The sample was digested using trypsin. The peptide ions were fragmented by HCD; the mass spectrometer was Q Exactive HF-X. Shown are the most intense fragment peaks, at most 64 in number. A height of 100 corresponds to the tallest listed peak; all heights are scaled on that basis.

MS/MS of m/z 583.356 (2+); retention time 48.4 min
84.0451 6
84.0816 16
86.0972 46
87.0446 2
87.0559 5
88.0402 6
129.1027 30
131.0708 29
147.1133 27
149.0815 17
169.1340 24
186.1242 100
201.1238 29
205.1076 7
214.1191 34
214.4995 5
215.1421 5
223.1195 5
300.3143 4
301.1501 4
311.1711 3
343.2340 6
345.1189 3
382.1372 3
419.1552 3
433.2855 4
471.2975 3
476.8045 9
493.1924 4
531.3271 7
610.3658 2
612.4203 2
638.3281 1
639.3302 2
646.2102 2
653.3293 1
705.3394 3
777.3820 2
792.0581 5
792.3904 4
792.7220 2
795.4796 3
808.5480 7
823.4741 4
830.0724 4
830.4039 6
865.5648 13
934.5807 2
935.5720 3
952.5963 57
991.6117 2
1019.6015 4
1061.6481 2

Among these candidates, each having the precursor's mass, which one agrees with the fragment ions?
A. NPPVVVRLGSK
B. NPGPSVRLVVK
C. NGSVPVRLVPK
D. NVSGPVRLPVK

Answer: D (NVSGPVRLPVK). Matched b and y ions by option: 2 for A, 2 for B, 6 for C and 12 for D.

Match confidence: secure
Fragment annotation:
84.0816	imm(K-NH3)
86.0972	imm(L/I)
87.0559	a1
129.1027	y1-H2O
147.1133	y1
186.1242	a2
214.1191	b2
301.1501	b3
343.2340	y3
433.2855	y8 2+
476.8045	y9 2+
612.4203	y5
808.5480	y7
823.4741	b8
865.5648	y8
934.5807	y9-H2O
935.5720	y9-NH3
952.5963	y9
991.6117	a10
1019.6015	b10